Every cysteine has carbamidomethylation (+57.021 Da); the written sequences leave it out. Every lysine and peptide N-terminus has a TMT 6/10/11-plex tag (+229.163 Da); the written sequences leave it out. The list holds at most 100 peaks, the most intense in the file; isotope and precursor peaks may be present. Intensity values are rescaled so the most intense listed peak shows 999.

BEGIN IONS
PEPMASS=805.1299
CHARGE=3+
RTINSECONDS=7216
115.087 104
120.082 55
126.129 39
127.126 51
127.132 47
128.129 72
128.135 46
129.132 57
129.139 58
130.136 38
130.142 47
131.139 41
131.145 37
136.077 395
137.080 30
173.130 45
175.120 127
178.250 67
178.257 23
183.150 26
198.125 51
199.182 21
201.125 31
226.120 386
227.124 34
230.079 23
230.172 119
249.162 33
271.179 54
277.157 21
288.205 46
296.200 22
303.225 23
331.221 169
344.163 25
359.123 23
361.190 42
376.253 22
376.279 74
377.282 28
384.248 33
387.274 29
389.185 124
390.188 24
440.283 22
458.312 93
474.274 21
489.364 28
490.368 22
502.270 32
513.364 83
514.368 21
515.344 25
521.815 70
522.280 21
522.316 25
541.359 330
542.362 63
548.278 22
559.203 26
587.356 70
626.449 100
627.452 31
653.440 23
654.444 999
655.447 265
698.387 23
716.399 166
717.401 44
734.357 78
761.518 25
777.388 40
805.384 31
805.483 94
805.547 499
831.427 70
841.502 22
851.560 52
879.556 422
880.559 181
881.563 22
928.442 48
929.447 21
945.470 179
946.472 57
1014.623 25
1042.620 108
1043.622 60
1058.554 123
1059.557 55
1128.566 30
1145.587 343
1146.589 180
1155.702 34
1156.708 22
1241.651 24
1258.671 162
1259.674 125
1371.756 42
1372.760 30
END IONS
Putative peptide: TPILPQYLISLNDEEAVIR [very high, 99%]
Modifications: only the fixed ones
Elemental formula: C107[13C]4H182N25[15N]O33
Monoisotopic mass: 2412.3467 Da
Mass error: +8.8 ppm
Explained intensity: 81%
Cleavages seen: 16 of 18
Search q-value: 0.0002
Protein match: Lysine 2,3-aminomutase YodO family protein (Dhaf_1337, B8G275)
Taxon: Desulfitobacterium hafniense
Peak identities:
126.129,reporter ion
127.126,reporter ion
127.132,reporter ion
128.129,reporter ion
128.135,reporter ion
129.132,reporter ion
129.139,reporter ion
130.136,reporter ion
130.142,reporter ion
131.139,reporter ion
131.145,reporter ion
136.077,imm. Y
137.080,imm. Y isotope
173.130,int(IS-CO)
175.120,y1
198.125,int(PQ-CO)
201.125,int(IS)
226.120,int(PQ)
227.124,int(PQ) isotope
230.079,int(ND)
230.172,cleaved tag
249.162,int(YL-CO)
271.179,y2-NH3
277.157,int(YL)
288.205,y2
303.225,a1
331.221,b1
359.123,int(NDE)
387.274,y3
389.185,int(PQY)
390.188,int(PQY) isotope
458.312,y4
502.270,int(LPQY)
513.364,a3
514.368,a3 isotope
541.359,b3
542.362,b3 isotope
587.356,y5
626.449,a4
627.452,a4 isotope
654.444,b4
655.447,b4 isotope
698.387,y6-H2O
716.399,y6
717.401,y6 isotope
831.427,y7
851.560,a6
879.556,b6
880.559,b6 isotope
881.563,b6 2nd isotope
928.442,y8-NH3
929.447,y8-NH3 isotope
945.470,y8
946.472,y8 isotope
1014.623,a7
1042.620,b7
1043.622,b7 isotope
1058.554,y9
1059.557,y9 isotope
1128.566,y10-NH3
1145.587,y10
1146.589,y10 isotope
1155.702,b8
1156.708,b8 isotope
1241.651,y11-NH3
1258.671,y11
1259.674,y11 isotope
1371.756,y12
1372.760,y12 isotope

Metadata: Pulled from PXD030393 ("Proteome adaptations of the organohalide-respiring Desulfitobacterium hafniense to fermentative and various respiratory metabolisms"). Organism: Desulfitobacterium hafniense DCB-2. Conditions of this sample: strain: DCB-2; material: cells; extract: OFF-Gel peptide fraction; fraction: 01. The peptides come from proteins digested with trypsin. The measurements used Orbitrap Fusion Lumos as the mass spectrometer and HCD for fragmentation.